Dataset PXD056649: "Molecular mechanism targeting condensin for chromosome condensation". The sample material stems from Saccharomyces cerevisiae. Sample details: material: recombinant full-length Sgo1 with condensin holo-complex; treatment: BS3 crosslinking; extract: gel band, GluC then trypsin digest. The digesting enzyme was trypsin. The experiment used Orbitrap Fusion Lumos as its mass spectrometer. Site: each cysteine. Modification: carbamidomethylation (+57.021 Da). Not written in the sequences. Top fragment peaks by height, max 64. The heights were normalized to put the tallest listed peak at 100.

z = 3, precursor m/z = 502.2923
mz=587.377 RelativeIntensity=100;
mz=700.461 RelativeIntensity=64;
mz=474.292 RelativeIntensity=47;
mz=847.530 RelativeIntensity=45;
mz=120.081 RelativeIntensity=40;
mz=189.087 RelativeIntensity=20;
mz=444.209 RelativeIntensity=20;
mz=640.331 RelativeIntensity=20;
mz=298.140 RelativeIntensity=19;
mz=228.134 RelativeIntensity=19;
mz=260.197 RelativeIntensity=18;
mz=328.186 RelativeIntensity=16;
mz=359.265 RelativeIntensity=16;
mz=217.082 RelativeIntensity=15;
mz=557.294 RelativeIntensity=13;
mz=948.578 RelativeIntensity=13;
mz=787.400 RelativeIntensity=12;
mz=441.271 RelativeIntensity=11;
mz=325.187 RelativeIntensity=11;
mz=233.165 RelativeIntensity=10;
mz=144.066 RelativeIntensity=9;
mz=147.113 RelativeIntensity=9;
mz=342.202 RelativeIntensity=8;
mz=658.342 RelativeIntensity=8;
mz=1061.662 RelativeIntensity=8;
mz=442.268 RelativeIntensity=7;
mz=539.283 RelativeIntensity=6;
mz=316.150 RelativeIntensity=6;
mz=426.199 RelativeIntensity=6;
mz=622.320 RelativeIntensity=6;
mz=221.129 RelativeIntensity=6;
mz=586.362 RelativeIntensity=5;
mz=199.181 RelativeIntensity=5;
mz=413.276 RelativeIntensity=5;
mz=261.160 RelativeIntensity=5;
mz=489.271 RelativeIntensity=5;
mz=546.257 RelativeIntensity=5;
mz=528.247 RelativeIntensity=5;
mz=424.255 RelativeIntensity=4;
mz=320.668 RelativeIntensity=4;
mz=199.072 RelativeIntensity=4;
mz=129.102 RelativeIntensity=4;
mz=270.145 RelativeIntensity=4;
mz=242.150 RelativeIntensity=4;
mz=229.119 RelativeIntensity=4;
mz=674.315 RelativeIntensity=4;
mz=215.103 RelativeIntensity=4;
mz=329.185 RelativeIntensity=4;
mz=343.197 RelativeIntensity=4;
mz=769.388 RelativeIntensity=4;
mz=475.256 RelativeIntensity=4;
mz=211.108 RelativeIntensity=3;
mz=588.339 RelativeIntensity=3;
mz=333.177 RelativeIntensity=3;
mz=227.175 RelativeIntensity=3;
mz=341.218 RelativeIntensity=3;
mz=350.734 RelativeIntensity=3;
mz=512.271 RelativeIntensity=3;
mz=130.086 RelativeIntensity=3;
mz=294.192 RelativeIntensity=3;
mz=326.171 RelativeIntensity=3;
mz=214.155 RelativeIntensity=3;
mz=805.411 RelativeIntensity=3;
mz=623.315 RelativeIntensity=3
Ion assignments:
587.377  y5
700.461  y6
474.292  y4
847.530  y7
120.081  immonium F
189.087  a2
444.209  b4
640.331  b6-H2O
298.140  b3-H2O
228.134  int(VQ)
260.197  y2
328.186  int(IDV)
359.265  y3
217.082  b2
557.294  b5
948.578  y8
787.400  b7-H2O
441.271  int(LIDV)
325.187  int(QLT-H2O)
233.165  int(FL-CO)
147.113  y1
342.202  int(LID)
658.342  b6
1061.662  y9
442.268  int(TVQL)
539.283  b5-H2O
316.150  b3
426.199  b4-H2O
586.362  y10-H2O 2+
199.181  int(LI-CO)
261.160  int(FL)
489.271  int(FLID)
199.072  b2-H2O
129.102  y1-H2O
242.150  int(QL)
229.119  int(ID)
215.103  int(DV)
343.197  int(QLT)
227.175  int(LI)
341.218  int(VQL)
350.734  y6 2+
130.086  y1-NH3
294.192  y5 2+
214.155  int(QL-CO)
805.411  b7
First choice: DTVQLTFLIDVLK
Confidence: 0.99
Next best: n/a
PTMs: none; Formula: C70H117N15O21; Mass error: +0.1 ppm; Share of listed intensity explained: 89%; Bonds covered: 11 of 12; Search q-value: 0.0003; Source protein: Condensin complex subunit 3 (YCG1, Q06680); Position in protein: 825-837; Organism: Saccharomyces cerevisiae; Observed mass: 1503.855 Da; Residues the ladder does not order: D1-T2